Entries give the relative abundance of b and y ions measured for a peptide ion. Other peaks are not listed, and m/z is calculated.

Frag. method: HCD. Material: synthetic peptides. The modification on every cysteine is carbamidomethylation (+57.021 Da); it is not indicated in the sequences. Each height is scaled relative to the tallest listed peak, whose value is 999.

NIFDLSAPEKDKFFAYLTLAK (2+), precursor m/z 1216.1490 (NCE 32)
147.113 161 = y1
218.150 193 = y2
228.134 999 = b2
331.234 226 = y3
375.203 290 = b3
432.282 419 = y4
490.230 902 = b4
545.366 258 = y5
603.314 258 = b5
690.346 161 = b6
708.429 161 = y6
761.383 129 = b7
779.466 129 = y7
835.961 129 = y14 2+
871.480 129 = y15 2+
914.996 97 = y16 2+
971.538 193 = y17 2+
1029.051 129 = y18 2+
1102.586 193 = y19 2+
1201.698 129 = y10
1444.820 97 = y12
1670.915 580 = y14
1741.952 193 = y15
1828.984 193 = y16

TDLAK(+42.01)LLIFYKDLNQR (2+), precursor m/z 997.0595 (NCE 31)
175.119 20 = y1
217.082 50 = b2
330.166 220 = b3
401.203 150 = b4
417.220 70 = y3
530.305 280 = y4
571.309 330 = b5
598.825 30 = y9 2+
645.331 160 = y5
655.367 60 = y10 2+
684.393 280 = b6
711.909 60 = y11 2+
773.426 200 = y6
796.962 120 = y12 2+
797.477 260 = b7
832.480 100 = y13 2+
889.022 110 = y14 2+
910.561 70 = b8
936.490 400 = y7
1057.629 20 = b9
1083.558 999 = y8
1196.642 799 = y9
1309.726 759 = y10
1422.810 509 = y11
1463.814 30 = b12
1592.916 150 = y12
1663.953 40 = y13

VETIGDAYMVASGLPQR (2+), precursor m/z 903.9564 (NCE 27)
175.119 70 = y1
229.118 220 = b2
330.166 330 = b3
400.230 679 = y3
443.250 40 = b4
500.271 30 = b5
513.314 70 = y4
570.336 240 = y5
615.298 50 = b6
657.368 370 = y6
686.336 60 = b7
728.405 609 = y7
739.377 20 = y14 2+
789.901 20 = y15 2+
827.473 450 = y8
849.399 60 = b8
958.514 649 = y9
980.439 40 = b9
1079.508 30 = b10
1121.577 629 = y10
1192.614 330 = y11
1307.641 260 = y12
1364.663 999 = y13
1407.682 30 = b14
1477.747 140 = y14
1578.794 130 = y15

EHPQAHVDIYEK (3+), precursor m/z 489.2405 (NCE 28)
147.113 154 = y1
267.109 615 = b2
276.155 77 = y2
350.662 77 = b6 2+
439.219 61 = y3
452.232 31 = y7 2+
457.709 77 = b8 2+
487.751 31 = y8 2+
514.251 46 = b9 2+
551.780 46 = y9 2+
552.303 77 = y4
563.257 15 = b5
595.783 31 = b10 2+
600.306 999 = y10 2+
667.330 77 = y5
766.398 61 = y6
903.457 31 = y7
974.494 46 = y8

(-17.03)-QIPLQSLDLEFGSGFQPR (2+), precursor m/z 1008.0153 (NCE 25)
175.119 20 = y1
272.172 639 = y2
322.176 70 = b3
400.230 250 = y3
435.260 60 = b4
547.299 50 = y4
563.319 190 = b5
604.320 190 = y5
650.351 170 = b6
691.352 110 = y6
748.374 350 = y7
763.435 40 = b7
790.889 110 = y14 2+
878.462 180 = b8
895.442 430 = y8
895.957 999 = y16 2+
991.546 130 = b9
1024.485 300 = y9
1120.589 110 = b10
1137.569 130 = y10
1252.596 270 = y11
1267.657 30 = b11
1324.678 20 = b12
1365.680 100 = y12
1452.712 220 = y13
1580.770 20 = y14